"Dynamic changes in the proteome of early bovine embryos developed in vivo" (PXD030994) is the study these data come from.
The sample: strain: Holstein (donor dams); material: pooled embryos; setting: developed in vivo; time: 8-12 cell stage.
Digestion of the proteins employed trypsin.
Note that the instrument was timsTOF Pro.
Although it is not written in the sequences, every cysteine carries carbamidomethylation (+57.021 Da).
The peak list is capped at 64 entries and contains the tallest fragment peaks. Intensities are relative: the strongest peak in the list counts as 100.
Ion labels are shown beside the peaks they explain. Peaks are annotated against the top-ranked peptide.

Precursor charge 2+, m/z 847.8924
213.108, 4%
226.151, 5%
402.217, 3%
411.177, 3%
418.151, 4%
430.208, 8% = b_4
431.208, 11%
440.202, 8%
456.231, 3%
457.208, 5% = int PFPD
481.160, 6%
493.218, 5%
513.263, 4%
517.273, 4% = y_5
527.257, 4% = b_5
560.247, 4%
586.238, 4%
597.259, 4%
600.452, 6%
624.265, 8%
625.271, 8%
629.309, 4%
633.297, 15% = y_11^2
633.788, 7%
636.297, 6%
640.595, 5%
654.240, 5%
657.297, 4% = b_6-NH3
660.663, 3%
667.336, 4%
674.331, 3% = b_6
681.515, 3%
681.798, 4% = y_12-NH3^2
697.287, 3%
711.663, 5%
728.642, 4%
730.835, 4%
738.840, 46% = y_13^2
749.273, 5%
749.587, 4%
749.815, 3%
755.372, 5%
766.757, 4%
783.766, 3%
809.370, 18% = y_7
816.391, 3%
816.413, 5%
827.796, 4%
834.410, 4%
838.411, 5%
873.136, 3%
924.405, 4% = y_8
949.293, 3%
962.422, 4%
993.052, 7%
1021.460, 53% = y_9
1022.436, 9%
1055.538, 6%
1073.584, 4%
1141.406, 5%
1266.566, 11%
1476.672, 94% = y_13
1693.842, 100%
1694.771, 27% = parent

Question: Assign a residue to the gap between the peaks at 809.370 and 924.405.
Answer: The residue mass of aspartate (D) is 115.027, which matches the gap of 115.035.

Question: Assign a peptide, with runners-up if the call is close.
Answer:
- AFPNPFPDYEAAAER (very strong)

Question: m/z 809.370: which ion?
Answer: The ion y_7 accounts for m/z 809.370: the last 7 residues (YEAAAER), charge 1+.

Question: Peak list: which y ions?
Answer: y5, y7, y8, y9, y11 and y13.

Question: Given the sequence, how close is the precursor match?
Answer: m/z calculated: 847.8941. Resulting error: -2.0 ppm.